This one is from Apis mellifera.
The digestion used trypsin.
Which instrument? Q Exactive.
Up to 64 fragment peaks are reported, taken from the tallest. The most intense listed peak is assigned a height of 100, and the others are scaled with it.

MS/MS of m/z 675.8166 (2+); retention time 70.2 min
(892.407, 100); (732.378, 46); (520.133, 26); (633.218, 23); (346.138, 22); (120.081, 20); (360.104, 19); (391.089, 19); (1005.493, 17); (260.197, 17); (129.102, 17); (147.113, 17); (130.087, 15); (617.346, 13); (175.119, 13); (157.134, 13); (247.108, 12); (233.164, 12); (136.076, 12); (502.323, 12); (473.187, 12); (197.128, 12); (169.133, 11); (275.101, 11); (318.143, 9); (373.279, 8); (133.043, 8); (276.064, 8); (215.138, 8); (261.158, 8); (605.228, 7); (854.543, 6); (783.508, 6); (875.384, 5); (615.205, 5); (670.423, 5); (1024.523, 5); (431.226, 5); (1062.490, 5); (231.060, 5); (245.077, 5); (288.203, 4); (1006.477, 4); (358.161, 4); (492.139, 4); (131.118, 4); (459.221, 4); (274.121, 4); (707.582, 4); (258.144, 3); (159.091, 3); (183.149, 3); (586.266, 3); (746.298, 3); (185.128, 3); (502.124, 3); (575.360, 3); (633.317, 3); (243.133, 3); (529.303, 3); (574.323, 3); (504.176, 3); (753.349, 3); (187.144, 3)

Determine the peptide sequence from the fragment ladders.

The neutral mass calculated from the precursor m/z 675.8166 and charge 2+ is 1349.619 Da.

Beginning at water plus a proton (19.018), read the y ions from the C-terminus:
y1 147.113: +128.095 = K
y2 260.197: +113.084 = L/I
y3 373.279: +113.082 = L/I
y4 502.323: +129.044 = E
y5 617.346: +115.023 = D
y6 732.378: +115.032 = D
y7 892.407: +160.029 = C(+57.02)
y8 1005.493: +113.086 = L/I
Delta mass, final y ion to intact peptide (MH+): 345.13 = an unread stretch

b series | from N-terminus | start H+ (1.007):
b? 275.101: +274.094 = an unread stretch
b? 346.138: +71.037 = A
b? 459.221: +113.083 = L/I

Reading, N- to C-terminus: (274.094 Da)ALC[Carbamidomethyl]DDELLK (unresolved stretches are given as masses). Each L may be isoleucine.

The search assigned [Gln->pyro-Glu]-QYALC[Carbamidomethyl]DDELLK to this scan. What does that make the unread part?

- [Gln->pyro-Glu]-QY: calculated 274.095, observed 274.094
Its calculated mass is 1349.617 Da, and the precursor gives 1349.619.

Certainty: 99%
Marked peaks:
mz,ion
129.102,y1-H2O+
130.087,y1-NH3+
133.043,imm C(cam)
136.076,imm Y
147.113,y1+
157.134,internal-AL-CO
185.128,internal-AL
215.138,internal-EL-CO
231.060,internal-DD
243.133,internal-EL
245.077,internal-DE
247.108,a2+
260.197,y2+
274.121,internal-LC[Carbamidomethyl]
275.101,b2+
276.064,internal-C[Carbamidomethyl]D
318.143,a3+
346.138,b3+
358.161,internal-DEL
360.104,internal-DDE
373.279,y3+
391.089,internal-C[Carbamidomethyl]DD
431.226,a4+
459.221,b4+
473.187,internal-DDEL
502.323,y4+
504.176,internal-LC[Carbamidomethyl]DD
520.133,internal-C[Carbamidomethyl]DDE
617.346,y5+
732.378,y6+
875.384,y7-NH3+
892.407,y7+
1005.493,y8+